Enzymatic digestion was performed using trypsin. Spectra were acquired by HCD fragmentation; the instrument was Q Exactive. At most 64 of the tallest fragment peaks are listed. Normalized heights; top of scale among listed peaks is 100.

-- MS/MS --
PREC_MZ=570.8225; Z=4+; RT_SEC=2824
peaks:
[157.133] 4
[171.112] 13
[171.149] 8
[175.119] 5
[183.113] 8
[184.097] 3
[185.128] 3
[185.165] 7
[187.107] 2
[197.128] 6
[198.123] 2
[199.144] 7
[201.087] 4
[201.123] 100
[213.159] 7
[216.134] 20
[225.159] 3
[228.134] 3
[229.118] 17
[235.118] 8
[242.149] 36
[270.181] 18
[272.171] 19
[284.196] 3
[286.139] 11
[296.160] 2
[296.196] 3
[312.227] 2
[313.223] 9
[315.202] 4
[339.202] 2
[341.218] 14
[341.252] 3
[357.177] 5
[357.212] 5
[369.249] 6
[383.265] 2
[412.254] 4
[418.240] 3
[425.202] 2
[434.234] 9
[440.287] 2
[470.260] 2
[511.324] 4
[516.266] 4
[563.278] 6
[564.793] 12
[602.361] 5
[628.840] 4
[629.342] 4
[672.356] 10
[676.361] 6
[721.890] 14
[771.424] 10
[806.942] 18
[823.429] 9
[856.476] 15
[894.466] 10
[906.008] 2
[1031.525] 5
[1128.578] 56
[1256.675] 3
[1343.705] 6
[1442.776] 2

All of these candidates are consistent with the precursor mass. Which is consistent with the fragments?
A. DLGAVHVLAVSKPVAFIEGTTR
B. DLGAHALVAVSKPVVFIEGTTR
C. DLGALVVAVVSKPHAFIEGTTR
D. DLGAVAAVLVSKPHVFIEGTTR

Result: C, DLGALVVAVVSKPHAFIEGTTR. b and y ion matches: 9 for A, 8 for B, 24 for C and 8 for D.

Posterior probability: 0.99
Peak annotations: 157.133 (AL-CO internal) | 171.112 (LG internal) | 171.149 (VV-CO internal) | 175.119 (y1) | 185.128 (AL internal) | 185.165 (LV-CO internal) | 187.107 (VS internal) | 198.123 (SK-H2O internal) | 199.144 (VV internal) | 201.123 (a2) | 213.159 (LV internal) | 216.134 (SK internal) | 229.118 (b2) | 235.118 (PH internal) | 242.149 (LGA internal) | 270.181 (VVA internal) | 284.196 (ALV internal) | 286.139 (b3) | 312.227 (LVV internal) | 315.202 (VSK internal) | 341.218 (GALV internal) | 357.177 (b4) | 357.212 (AVVS internal) | 369.249 (VVAV internal) | 383.265 (ALVV internal) | 412.254 (VSKP internal) | 434.234 (y4) | 470.260 (b5) | 516.266 (y9++) | 563.278 (y5) | 564.793 (y10++) | 628.840 (y11++) | 629.342 (y11++ iso1) | 672.356 (y12++) | 676.361 (y6) | 721.890 (y13++) | 771.424 (y14++) | 806.942 (y15++) | 823.429 (y7) | 856.476 (y16++) | 894.466 (y8) | 906.008 (y17++) | 1031.525 (y9) | 1128.578 (y10) | 1256.675 (y11) | 1343.705 (y12) | 1442.776 (y13)